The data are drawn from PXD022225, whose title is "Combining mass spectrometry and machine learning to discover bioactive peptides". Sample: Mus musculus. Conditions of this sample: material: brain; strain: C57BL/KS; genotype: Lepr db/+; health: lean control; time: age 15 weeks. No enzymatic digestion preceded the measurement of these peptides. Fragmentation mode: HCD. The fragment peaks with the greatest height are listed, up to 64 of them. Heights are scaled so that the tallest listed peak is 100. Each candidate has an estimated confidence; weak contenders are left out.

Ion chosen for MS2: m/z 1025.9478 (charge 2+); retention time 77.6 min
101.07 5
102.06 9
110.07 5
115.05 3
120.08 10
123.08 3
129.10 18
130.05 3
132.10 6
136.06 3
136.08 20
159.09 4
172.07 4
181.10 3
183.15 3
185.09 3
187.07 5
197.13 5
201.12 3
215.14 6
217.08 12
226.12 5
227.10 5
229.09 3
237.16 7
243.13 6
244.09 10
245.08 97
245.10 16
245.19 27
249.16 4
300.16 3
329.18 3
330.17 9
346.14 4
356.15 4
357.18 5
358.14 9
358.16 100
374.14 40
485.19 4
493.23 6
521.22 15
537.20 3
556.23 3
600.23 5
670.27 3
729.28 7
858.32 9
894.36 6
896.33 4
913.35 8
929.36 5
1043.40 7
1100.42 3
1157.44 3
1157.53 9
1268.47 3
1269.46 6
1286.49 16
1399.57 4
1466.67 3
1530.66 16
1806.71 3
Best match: DELYPM(+15.99)EPEEEANGGEIL (good)
Modified residues: oxidation on M6
Molecular formula: C87H131N19O36S
Precursor mass error: +4.2 ppm
Intensity explained: 75%
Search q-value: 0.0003
Species: Mus musculus
Observed mass: 2049.881 Da
Residues the ladder does not order: D1-E2, P5-E7, P8-E16
Peak annotations:
- 358.16: b3
- 245.08: b2
- 374.14: int(PM(+15.99)E)
- 245.19: y2
- 136.08: imm. Y
- 245.10: int(PM(+15.99))
- 1530.66: y14
- 521.22: b4
- 217.08: a2
- 244.09: int(GGE)
- 330.17: a3
- 1157.53: y11
- 102.06: imm. E
- 358.14: int(NGGE)
- 729.28: int(PM(+15.99)EPEE)
- 132.10: y1
- 894.36: b7
- 493.23: a4
- 243.13: int(EL)
- 215.14: int(EL-CO)
- 600.23: int(PM(+15.99)EPE)
- 357.18: int(GGEI)
- 227.10: int(EP)
- 187.07: int(GE)
- 485.19: int(EPEE)
- 172.07: int(NG)
- 356.15: int(EPE)
- 670.27: int(PEEEAN)
- 556.23: int(PEEEA)
- 115.05: int(GG)
- 229.09: int(NGG)
- 1466.67: y14-CH4SO
- 537.20: int(YPM(+15.99)E)
- 300.16: int(GEI)
- 1806.71: b16